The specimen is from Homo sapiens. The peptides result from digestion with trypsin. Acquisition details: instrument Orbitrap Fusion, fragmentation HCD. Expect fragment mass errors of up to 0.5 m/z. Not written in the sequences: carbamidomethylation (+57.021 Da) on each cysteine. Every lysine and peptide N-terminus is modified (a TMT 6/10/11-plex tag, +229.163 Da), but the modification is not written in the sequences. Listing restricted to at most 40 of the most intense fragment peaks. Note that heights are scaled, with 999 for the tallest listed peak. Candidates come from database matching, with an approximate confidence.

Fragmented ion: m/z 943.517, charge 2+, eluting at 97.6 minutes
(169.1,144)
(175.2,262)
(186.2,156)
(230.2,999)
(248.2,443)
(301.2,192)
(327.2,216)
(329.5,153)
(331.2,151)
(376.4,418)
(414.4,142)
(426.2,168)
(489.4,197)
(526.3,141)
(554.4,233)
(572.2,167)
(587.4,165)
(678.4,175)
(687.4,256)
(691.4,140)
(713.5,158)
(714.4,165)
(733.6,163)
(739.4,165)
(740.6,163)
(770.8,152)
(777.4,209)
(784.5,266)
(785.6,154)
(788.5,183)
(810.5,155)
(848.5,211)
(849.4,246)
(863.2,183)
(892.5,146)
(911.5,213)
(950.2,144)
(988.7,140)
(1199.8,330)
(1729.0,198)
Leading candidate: TLQDTLSNAVIYYR
Confidence: 0.99
Also possible: none close
Molecular formula: C82[13C]4H137N20[15N]O26
Bonds covered: 7 of 13
Protein match: Kelch repeat and BTB domain-containing protein 4 (KBTBD4, Q9NVX7)
Organism: Homo sapiens
Precursor neutral mass: 1885.019 Da
Stretches of unproven order: L2-D4, L6-S7, V10-Y13
Labelled peaks:
1199.8,y10
784.5,y6
175.2,y1
687.4,b4
554.4,b3-H2O
788.5,b5
426.2,b2-H2O
713.5,y5
785.6,y6+i
331.2,b1
988.7,b7